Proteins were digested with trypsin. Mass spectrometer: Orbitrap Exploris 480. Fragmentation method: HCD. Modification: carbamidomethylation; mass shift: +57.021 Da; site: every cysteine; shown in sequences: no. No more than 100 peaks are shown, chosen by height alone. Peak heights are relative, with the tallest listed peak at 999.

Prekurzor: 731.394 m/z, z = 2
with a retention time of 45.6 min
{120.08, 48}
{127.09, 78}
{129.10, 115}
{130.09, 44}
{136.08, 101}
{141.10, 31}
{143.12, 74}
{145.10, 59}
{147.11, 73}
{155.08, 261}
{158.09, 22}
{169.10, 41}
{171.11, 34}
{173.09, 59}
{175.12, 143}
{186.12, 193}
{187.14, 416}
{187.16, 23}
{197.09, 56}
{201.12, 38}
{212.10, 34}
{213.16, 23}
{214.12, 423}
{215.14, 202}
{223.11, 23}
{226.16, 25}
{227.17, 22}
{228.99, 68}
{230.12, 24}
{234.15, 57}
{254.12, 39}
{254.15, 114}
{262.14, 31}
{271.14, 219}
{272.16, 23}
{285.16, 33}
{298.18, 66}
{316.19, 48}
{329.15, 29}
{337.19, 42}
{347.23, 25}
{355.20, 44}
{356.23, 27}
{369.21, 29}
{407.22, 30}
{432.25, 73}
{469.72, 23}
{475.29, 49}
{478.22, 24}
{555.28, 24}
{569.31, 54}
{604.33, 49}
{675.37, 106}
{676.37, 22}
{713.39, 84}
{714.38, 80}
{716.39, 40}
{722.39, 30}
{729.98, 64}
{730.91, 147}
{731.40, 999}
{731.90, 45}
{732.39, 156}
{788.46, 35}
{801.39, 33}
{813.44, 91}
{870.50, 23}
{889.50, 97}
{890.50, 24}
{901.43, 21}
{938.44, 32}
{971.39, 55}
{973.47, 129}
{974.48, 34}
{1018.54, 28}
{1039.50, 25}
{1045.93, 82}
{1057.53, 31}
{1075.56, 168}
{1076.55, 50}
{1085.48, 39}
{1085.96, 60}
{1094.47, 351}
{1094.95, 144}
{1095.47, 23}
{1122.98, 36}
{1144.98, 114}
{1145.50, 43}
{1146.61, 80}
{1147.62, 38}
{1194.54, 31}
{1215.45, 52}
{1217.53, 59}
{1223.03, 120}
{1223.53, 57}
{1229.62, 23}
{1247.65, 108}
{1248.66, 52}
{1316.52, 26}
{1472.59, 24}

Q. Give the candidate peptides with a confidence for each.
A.
1. TLTAGETIAEQISK (0.99)

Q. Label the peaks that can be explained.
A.
129.10,y(1)-H2O
130.09,y(1)-NH3
147.11,y(1)
187.14,a(2)
212.10,int(TAG-H2O)
215.14,b(2)
230.12,int(TAG)
234.15,y(2)
298.18,b(3)-H2O
316.19,b(3)
329.15,int(AEQ)
347.23,y(3)
369.21,b(4)-H2O
475.29,y(4)
555.28,b(6)-H2O
604.33,y(5)
675.37,y(6)
676.37,y(6) isotope
722.39,parent-H2O++
731.40,parent++
731.90,parent++ isotope
788.46,y(7)
889.50,y(8)
890.50,y(8) isotope
1018.54,y(9)
1075.56,y(10)
1146.61,y(11)
1147.62,y(11) isotope
1247.65,y(12)